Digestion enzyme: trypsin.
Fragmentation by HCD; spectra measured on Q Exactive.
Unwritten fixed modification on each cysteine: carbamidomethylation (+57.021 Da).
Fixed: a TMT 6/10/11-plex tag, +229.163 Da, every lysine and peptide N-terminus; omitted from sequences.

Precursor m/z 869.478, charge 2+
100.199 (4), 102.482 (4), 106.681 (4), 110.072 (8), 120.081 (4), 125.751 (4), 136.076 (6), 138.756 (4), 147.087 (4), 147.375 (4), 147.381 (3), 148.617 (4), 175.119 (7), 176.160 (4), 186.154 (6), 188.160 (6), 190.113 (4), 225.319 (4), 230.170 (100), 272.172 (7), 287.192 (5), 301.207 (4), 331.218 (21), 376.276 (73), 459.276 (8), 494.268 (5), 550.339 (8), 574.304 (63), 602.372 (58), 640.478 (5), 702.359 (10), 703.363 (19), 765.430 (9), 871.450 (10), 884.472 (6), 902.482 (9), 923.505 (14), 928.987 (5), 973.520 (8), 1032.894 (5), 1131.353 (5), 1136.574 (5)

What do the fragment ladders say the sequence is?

Charge 2+ and m/z 869.478 put the neutral mass of the precursor at 1736.941 Da.

y series read C-terminus first; origin at water plus a proton (19.018):
y1 376.276: +357.258 = K(+229.16)
y3 602.372: +226.096 = possibly E + P (order not shown)
y4 765.430: +163.058 = Y
y6 923.505: +158.075 = possibly A + S, or G + T (order not shown)
MH+ exceeds the last y ion by 814.44, corresponding to a gap that this step does not resolve

In the b series, reading runs from the N-terminus and begins at a proton (1.007):
b1 331.218: +330.211 = T with the terminal +229.16
b2 459.276: +128.058 = Q
b3 574.304: +115.028 = D
b4 702.359: +128.055 = Q
b6 902.482: +200.123 = possibly L/I + S, or T + V (order not shown)
b7 973.520: +71.038 = A
b8 1136.574: +163.054 = Y
Step from the final b ion to the whole peptide (MH+ - H2O): 583.36 = a gap that this step does not resolve

The complement of y 923.505 lies 113.09 from b 702.359: L/I
The complement of y 923.505 lies 87.03 from b 902.482: S

What the steps support is TQDQLSAY{226.096}K; they leave the rest open. L is written for L/I.

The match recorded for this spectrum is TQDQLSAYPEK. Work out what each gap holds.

226.096 Da is PE, whose residues add up to 226.095.
Calculated mass 1736.935 Da; observed 1736.941 Da.

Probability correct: 99%
Marked peaks:
| m/z | ion |
|---|---|
| 136.076 | Y immonium |
| 230.170 | tag ion |
| 331.218 | b1+ |
| 376.276 | y1+ |
| 459.276 | b2+ |
| 574.304 | b3+ |
| 602.372 | y3+ |
| 702.359 | b4+ |
| 765.430 | y4+ |
| 884.472 | b6-H2O+ |
| 902.482 | b6+ |
| 923.505 | y6+ |
| 973.520 | b7+ |
| 1136.574 | b8+ |